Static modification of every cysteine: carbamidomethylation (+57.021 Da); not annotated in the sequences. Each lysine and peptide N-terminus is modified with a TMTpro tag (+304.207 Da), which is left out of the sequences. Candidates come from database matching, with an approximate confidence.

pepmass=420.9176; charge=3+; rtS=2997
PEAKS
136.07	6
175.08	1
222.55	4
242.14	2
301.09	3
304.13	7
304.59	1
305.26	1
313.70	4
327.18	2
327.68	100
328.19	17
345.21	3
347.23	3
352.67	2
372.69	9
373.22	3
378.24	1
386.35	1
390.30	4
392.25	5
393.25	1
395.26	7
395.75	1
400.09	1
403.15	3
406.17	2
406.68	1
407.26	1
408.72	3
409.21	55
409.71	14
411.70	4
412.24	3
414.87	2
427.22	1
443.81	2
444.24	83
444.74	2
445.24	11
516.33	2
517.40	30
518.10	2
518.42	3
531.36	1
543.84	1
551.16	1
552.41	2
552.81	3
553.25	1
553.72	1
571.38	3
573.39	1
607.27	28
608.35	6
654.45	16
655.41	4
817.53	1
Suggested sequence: IVHYPTAR (prob. 0.99)
Modified residues: only the fixed ones
Formula: C52[13C]7H94N14[15N]2O14
Theoretical neutral mass: 1259.7311 Da
Explained intensity: 73%
Bonds covered: 4 of 7
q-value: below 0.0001
From protein: Formate dehydrogenase oxidoreductase protein (KY5_1960, A0A291Q608)
Location: 711-718
Taxon: Streptomyces formicae
Residues whose order the peaks leave open: I1-V2, T6-R8
Peak identities: 136.07 Imm-Y | 222.55 y4++ | 304.13 y5++ | 327.68 b3++ | 347.23 y3+ | 372.69 y6++ | 390.30 a1+ | 409.21 b4++ | 444.24 y4+ | 517.40 b2+ | 607.27 y5+ | 608.35 y5+ iso1 | 654.45 b3+ | 655.41 b3+ iso1

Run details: The sample was prepared from Streptomyces formicae. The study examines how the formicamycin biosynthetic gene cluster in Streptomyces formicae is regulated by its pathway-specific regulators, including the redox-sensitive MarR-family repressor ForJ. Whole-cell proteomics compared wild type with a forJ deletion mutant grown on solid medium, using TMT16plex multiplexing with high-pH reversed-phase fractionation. Sample conditions: material: whole-cell biomass; medium: SFM agar; time: 5 days growth. Cleavage enzyme: trypsin. Peptides were fragmented with CID and the spectra were recorded on Orbitrap Eclipse. Fragments were measured at unit resolution, so match them within 0.5 m/z.